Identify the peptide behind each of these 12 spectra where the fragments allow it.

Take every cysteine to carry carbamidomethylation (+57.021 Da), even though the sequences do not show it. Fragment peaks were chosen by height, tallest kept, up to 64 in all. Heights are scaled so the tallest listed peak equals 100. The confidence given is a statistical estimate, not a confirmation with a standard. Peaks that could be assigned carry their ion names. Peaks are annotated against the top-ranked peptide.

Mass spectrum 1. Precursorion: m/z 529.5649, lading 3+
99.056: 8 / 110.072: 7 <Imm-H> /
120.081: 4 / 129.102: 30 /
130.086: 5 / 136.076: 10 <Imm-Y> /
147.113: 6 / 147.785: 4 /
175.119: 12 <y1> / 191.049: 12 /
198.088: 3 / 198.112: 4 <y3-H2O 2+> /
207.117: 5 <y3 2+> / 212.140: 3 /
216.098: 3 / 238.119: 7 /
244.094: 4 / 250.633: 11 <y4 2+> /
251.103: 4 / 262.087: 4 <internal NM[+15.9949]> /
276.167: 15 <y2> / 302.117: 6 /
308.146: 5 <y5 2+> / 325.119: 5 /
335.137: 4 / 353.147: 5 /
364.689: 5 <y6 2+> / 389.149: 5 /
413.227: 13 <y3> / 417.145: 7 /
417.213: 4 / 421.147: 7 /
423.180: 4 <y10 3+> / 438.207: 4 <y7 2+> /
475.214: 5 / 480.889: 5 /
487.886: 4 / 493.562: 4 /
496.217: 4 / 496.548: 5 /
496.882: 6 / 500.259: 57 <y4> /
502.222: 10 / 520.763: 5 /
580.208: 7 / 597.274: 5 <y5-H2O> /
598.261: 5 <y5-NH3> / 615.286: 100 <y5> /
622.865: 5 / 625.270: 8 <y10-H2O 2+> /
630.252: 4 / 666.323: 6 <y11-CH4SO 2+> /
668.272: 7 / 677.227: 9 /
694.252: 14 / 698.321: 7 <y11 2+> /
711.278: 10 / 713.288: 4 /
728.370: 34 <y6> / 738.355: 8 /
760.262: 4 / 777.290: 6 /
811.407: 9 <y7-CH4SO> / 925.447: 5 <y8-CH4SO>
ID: [+42.0106]-M[+15.9949]KDYNM[+15.9949]IDSHTR selected as M+2
Confidence: very likely
Calculated monoisotopic mass: 1583.6708 Da | Matched intensity: 56% | Bond coverage: 9 of 11

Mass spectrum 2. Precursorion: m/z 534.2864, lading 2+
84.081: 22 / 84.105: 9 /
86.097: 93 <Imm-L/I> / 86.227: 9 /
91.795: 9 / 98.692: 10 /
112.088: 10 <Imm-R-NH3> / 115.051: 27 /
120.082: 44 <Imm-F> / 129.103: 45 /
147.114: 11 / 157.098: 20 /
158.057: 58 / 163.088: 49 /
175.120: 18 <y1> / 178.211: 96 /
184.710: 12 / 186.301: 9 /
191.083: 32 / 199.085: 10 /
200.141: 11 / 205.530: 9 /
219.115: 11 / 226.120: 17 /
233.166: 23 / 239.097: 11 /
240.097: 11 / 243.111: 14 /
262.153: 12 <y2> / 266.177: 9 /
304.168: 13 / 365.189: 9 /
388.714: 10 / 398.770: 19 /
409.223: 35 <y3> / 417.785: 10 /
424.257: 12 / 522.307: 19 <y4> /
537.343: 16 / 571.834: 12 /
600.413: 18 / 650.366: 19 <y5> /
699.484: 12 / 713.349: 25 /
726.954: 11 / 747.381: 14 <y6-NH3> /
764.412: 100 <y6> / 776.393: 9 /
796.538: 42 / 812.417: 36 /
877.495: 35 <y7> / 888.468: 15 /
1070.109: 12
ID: [+42.0106]-FINQIFSR selected as M+1
Confidence: very likely
Calculated monoisotopic mass: 1065.5607 Da | Matched intensity: 33% | Bond coverage: 7 of 7

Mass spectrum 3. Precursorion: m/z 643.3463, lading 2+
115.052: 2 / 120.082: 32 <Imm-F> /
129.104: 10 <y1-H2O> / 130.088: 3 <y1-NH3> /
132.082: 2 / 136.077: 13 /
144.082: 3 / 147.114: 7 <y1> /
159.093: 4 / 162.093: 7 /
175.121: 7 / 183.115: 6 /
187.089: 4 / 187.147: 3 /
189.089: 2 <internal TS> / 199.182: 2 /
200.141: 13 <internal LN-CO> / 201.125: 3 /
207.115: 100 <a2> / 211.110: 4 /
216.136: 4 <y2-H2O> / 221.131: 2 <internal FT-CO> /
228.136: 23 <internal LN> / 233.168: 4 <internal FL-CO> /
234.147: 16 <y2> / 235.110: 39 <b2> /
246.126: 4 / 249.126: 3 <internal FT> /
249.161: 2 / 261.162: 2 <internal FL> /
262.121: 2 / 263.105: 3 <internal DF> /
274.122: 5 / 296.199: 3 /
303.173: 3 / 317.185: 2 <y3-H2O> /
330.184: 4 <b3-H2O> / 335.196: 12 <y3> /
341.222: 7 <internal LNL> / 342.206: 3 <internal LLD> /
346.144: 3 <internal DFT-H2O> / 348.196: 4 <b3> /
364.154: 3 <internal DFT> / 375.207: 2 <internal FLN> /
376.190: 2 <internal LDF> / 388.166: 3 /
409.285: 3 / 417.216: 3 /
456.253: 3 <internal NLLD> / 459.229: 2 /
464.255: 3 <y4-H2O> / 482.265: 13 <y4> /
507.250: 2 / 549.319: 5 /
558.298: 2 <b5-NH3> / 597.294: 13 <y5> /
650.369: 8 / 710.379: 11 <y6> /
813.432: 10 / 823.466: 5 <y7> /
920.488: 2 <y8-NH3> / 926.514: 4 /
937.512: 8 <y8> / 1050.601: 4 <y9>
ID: SFLNLLDFTSK selected as M+1
Confidence: very likely
Calculated monoisotopic mass: 1283.6762 Da | Matched intensity: 76% | Bond coverage: 9 of 10

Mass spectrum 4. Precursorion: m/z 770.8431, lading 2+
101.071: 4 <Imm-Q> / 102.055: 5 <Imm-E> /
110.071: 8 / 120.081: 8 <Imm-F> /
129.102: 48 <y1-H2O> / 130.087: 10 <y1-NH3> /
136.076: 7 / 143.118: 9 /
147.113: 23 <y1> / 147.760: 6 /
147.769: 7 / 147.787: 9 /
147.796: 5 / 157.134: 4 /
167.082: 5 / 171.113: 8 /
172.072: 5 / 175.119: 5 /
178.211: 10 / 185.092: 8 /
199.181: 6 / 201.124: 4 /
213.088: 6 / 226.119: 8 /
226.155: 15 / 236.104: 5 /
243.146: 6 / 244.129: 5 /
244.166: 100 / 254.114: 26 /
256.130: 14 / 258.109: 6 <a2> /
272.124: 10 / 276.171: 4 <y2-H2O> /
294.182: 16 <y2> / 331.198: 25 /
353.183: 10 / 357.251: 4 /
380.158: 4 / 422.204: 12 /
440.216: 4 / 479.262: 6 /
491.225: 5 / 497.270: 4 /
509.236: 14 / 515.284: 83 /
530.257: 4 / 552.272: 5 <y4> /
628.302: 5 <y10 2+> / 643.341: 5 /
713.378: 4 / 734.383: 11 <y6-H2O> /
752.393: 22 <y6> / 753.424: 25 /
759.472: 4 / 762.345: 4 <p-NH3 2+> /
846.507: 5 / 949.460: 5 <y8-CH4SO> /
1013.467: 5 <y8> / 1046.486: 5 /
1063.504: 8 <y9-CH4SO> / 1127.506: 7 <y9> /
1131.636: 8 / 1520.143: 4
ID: [+42.0106]-QN[+0.9840]KNNM[+15.9949]SLEEFK
Confidence: likely
Also possible: [+42.0106]-QNKNNM[+15.9949]SLEEFK selected as M+1, long shot; [+42.0106]-Q[+0.9840]NKNNM[+15.9949]SLEEFK, long shot

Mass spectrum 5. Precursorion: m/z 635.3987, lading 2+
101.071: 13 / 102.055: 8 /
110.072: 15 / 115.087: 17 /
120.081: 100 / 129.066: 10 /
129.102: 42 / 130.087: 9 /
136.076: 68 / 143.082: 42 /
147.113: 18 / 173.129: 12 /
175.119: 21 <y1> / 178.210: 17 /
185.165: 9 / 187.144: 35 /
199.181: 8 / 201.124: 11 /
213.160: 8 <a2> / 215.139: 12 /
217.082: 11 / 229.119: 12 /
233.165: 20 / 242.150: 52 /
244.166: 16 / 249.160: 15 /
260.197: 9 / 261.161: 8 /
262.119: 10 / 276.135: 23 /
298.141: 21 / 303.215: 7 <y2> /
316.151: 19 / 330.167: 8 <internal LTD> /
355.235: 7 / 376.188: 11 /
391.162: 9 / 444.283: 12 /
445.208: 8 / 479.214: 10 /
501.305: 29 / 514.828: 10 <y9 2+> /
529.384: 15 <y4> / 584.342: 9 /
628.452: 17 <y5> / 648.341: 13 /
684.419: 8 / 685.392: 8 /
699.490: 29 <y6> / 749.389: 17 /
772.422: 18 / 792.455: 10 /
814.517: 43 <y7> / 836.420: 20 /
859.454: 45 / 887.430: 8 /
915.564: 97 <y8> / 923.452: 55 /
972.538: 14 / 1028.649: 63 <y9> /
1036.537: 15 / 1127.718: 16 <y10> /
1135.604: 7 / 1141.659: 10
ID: [+42.0106]-VVLTDAVLIKR selected as M+1
Confidence: very likely
Calculated monoisotopic mass: 1267.7864 Da | Matched intensity: 25% | Bond coverage: 9 of 10

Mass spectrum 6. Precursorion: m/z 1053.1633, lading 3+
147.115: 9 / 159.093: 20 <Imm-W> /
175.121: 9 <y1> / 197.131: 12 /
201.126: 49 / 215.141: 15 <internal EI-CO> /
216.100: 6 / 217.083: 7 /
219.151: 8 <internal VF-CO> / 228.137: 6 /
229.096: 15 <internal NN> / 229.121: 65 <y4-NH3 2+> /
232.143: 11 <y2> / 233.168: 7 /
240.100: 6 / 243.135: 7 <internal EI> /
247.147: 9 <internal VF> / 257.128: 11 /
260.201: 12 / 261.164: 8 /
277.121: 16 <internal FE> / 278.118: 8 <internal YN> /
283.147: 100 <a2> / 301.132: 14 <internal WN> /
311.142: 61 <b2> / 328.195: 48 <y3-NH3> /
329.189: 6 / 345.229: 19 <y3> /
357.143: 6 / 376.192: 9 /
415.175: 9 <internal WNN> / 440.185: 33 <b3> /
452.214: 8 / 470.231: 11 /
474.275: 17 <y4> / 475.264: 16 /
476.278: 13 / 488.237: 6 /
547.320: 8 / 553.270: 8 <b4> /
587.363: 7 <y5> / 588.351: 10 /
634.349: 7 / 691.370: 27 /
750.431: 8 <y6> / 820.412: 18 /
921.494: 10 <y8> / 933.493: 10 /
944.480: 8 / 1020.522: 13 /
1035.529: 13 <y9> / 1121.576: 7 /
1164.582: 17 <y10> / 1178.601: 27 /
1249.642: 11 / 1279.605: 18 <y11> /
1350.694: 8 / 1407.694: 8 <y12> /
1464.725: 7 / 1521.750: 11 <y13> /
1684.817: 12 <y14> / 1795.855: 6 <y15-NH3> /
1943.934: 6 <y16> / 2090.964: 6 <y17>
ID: YFEIWNNVFMQYNKDENGNYIELGR selected as M+1
Confidence: toss-up
Also possible: YFEIWN[+0.9840]NVFMQYNKDENGNYIELGR, long shot; YFEIWNN[+0.9840]VFMQYNKDENGNYIELGR, long shot

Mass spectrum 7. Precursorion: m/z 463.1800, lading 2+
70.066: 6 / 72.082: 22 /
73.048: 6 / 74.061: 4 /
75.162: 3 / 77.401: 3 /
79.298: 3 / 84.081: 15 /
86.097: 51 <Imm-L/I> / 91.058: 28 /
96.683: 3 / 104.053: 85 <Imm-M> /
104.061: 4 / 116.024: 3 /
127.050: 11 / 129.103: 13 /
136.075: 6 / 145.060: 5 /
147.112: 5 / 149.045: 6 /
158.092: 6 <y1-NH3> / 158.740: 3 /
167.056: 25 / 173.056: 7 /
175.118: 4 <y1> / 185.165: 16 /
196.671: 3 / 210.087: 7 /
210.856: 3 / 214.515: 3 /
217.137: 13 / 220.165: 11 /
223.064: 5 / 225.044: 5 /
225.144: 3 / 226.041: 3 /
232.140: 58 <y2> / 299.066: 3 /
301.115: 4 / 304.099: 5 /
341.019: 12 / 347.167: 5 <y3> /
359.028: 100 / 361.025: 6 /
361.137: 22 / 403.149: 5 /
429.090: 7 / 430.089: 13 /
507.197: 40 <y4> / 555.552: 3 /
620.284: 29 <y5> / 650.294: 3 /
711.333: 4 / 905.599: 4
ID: [+42.0106]-DM[+15.9949]LCDGR selected as M+1
Confidence: near certain
Calculated monoisotopic mass: 923.3477 Da | Matched intensity: 39% | Bond coverage: 5 of 6

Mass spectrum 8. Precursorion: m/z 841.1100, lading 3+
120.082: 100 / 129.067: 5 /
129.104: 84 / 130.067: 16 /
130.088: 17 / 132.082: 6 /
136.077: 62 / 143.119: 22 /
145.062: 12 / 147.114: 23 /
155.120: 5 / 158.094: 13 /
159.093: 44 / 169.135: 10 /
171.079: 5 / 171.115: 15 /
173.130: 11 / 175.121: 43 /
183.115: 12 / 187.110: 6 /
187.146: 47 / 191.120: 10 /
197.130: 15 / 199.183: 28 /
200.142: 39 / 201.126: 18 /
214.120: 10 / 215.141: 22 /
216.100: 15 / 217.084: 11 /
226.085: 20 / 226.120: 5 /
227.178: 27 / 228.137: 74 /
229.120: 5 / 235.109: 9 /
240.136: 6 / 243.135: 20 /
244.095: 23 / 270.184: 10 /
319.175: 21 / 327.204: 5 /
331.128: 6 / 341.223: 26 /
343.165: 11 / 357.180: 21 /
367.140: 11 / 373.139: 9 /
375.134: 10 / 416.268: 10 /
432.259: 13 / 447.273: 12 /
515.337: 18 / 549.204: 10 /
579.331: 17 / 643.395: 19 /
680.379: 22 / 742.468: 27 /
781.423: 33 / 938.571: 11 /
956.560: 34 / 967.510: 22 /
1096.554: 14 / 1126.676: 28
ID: no confident match

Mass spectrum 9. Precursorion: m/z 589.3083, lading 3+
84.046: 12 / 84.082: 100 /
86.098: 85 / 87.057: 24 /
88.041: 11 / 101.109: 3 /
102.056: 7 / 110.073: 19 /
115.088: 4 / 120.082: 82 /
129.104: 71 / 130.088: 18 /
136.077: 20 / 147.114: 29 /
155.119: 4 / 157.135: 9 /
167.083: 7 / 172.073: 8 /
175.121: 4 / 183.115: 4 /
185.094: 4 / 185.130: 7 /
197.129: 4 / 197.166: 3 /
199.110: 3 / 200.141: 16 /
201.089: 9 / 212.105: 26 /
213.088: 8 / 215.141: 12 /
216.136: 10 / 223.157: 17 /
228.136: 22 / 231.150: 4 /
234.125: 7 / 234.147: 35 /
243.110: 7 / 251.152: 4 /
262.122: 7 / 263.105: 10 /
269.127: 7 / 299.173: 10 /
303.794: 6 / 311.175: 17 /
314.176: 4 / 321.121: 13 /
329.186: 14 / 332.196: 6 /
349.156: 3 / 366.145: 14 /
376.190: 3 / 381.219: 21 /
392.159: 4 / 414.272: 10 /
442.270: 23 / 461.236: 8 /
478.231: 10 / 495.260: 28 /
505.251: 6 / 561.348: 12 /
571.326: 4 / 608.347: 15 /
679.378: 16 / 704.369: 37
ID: not identified

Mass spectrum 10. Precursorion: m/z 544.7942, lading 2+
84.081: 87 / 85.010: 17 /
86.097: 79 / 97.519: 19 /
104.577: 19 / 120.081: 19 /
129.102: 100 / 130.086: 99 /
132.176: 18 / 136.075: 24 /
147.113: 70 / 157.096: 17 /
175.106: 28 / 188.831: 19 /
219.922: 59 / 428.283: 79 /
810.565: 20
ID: unknown

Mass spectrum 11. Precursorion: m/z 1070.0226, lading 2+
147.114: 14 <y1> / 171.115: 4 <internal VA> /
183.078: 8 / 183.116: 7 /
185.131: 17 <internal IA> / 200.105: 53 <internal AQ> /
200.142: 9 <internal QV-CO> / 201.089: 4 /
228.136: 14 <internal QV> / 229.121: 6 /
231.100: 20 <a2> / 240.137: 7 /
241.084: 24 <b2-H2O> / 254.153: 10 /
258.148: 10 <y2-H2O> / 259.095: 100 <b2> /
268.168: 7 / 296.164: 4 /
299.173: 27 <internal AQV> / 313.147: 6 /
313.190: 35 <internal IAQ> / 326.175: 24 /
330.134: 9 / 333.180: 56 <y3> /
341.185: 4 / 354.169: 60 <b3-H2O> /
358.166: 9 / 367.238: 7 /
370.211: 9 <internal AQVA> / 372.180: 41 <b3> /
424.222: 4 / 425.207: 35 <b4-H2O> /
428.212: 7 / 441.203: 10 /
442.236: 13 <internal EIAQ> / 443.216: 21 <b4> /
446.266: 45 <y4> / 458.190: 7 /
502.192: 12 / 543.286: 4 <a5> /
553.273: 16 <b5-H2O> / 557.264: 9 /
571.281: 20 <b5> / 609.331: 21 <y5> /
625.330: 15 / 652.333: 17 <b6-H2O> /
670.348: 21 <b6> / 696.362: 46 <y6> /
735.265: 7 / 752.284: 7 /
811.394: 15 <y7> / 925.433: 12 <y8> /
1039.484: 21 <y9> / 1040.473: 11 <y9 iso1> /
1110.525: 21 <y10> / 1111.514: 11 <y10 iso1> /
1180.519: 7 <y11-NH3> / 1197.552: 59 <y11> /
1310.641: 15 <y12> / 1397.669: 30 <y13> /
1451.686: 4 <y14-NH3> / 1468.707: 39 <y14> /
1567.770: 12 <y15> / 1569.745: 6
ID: EEIAQVASISANNDSYIGEK selected as M+1
Confidence: very likely
Calculated monoisotopic mass: 2137.0175 Da | Matched intensity: 84% | Bond coverage: 17 of 19

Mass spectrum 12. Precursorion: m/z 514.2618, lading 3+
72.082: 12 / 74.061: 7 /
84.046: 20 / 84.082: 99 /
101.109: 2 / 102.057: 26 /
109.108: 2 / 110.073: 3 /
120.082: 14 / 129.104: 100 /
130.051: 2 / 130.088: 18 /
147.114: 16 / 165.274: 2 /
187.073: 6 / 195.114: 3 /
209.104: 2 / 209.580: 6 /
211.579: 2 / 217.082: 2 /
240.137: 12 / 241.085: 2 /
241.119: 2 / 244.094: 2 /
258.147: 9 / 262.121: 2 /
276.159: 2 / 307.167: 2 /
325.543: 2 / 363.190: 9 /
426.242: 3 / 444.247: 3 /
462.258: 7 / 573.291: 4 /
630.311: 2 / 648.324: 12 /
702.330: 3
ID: no peptide assigned

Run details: Sample: Borreliella burgdorferi. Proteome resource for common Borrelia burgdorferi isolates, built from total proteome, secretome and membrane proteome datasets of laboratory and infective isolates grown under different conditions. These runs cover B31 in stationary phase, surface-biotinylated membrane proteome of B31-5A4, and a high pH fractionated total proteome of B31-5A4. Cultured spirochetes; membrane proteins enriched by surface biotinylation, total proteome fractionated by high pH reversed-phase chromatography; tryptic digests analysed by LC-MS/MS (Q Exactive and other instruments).